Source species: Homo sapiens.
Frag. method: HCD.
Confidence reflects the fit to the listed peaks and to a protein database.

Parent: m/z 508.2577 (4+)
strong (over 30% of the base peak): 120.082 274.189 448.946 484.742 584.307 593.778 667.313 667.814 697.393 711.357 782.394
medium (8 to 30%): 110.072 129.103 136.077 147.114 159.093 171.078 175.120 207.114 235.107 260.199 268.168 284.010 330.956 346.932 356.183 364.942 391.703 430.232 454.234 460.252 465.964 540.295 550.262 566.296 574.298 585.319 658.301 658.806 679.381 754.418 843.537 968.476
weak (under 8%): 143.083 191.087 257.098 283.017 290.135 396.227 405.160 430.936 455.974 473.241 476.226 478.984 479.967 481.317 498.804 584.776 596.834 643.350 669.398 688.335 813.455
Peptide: KATEPGLFSMWAHNGEVR
Estimated probability: 0.99
Alternative assignments: none close
PTMs: none
Molecular formula: C90H136N26O26S
Calculated monoisotopic mass: 2028.9840 Da
From protein: Protocadherin beta-5 (PCDHB5, Q9Y5E4)
Residues: 607-624
Marked peaks: 110.072 (immonium H), 120.082 (immonium F), 159.093 (immonium W), 175.120 (y1+), 207.114 (int. FS-CO), 235.107 (int. FS), 268.168 (int. PGL), 274.189 (y2+), 356.183 (y6++), 391.703 (y7++), 405.160 (int. SMW), 430.232 (b4+), 460.252 (y4+), 476.226 (y8-NH3++), 484.742 (y8++), 550.262 (y9++), 566.296 (b6-H2O+), 574.298 (y5+), 584.307 (b6+), 584.776 (y10-H2O++), 593.778 (y10++), 658.806 (y11-NH3++), 667.313 (y11++), 667.814 (y11++ isotope), 669.398 (a7+), 679.381 (b7-H2O+), 697.393 (b7+), 711.357 (y6+), 782.394 (y7+), 968.476 (y8+)